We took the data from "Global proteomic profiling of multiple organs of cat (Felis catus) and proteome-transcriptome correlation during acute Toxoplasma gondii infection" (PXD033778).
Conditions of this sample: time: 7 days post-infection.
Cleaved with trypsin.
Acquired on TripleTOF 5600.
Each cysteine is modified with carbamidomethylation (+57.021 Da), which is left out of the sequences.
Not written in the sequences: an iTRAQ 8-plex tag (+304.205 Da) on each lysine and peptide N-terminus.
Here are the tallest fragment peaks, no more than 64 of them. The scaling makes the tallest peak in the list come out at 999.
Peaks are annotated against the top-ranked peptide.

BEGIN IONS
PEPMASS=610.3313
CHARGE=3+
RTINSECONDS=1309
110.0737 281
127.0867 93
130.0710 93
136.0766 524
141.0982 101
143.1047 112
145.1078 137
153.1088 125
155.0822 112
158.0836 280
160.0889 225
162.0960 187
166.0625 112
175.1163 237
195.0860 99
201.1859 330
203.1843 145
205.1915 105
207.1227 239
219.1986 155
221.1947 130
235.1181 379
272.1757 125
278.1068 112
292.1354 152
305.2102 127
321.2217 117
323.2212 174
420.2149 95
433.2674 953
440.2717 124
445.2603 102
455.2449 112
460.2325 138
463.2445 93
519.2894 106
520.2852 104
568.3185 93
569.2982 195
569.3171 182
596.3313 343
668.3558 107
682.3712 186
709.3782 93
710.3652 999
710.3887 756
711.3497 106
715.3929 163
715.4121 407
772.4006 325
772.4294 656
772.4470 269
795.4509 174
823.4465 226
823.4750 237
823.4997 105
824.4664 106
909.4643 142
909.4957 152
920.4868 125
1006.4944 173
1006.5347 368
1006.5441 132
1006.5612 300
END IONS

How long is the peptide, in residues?
A total of 14 residues.

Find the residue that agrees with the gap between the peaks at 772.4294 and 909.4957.
Difference 137.0663, in line with histidine (H) (residue mass 137.0589).

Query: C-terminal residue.
Arginine, i.e. R.

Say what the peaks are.
b(1) = 433.2674; b(3) = 710.3887; y(8) = 772.4294; Imm-Y = 136.0766; y(7) = 715.4121; b(2) = 596.3313; Imm-H = 110.0737; b(4) = 823.4750; y(1) = 175.1163; a(3) = 682.3712; y(9) = 909.4957; y(10) = 1006.5441; tag ion = 305.2102; y(9)(2+) = 455.2449; y(5) = 519.2894; b(6)-H2O(2+) = 520.2852; y(4) = 420.2149

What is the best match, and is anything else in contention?
QYNIPHGPVVGSTR [secure]

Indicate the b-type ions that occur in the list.
b1, b2, b3 and b4.

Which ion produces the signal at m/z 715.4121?
Ion y(7) is the peak at m/z 715.4121: the last 7 residues (PVVGSTR), charge 1+.

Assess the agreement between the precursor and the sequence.
Against the calculated m/z of 610.3372, the error is -9.7 ppm.

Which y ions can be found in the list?
y1, y4, y5, y7, y8, y9 and y10.